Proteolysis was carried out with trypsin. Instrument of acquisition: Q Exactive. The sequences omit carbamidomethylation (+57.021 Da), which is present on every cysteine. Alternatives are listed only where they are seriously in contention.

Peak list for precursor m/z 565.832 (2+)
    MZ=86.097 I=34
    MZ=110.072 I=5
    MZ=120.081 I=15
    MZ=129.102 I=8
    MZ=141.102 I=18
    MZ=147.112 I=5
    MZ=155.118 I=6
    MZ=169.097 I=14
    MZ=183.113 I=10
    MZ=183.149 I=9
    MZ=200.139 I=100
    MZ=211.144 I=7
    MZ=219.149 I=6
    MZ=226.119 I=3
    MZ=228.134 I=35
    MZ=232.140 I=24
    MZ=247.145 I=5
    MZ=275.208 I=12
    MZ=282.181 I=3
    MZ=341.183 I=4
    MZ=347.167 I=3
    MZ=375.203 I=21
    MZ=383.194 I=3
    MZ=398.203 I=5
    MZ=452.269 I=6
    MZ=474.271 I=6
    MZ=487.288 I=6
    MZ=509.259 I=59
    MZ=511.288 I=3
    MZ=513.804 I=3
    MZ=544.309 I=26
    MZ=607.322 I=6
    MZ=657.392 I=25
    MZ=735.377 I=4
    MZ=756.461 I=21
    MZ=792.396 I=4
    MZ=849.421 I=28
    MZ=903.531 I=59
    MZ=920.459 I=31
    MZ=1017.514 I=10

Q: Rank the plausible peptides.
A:
1) NIFVIGPDKK - 99%

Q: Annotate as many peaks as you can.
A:
86.097	Imm-L/I
120.081	Imm-F
129.102	y(1)-H2O
147.112	y(1)
200.139	a(2)
219.149	internal FV-CO
228.134	b(2)
247.145	internal FV
275.208	y(2)
341.183	internal PDK
375.203	b(3)
383.194	internal IGPD
398.203	internal GPDK
452.269	y(8)²⁺
474.271	b(4)
487.288	y(4)
544.309	y(5)
657.392	y(6)
756.461	y(7)
903.531	y(8)

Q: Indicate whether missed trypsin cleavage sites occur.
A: The enzyme failed to cut after K9, giving a count of 1.

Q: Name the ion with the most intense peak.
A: m/z 200.139, ion a(2), the first 2 residues (NI), charge 1+, minus CO.

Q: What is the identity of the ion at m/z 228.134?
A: m/z 228.134 = b(2); the first 2 residues (NI), charge 1+.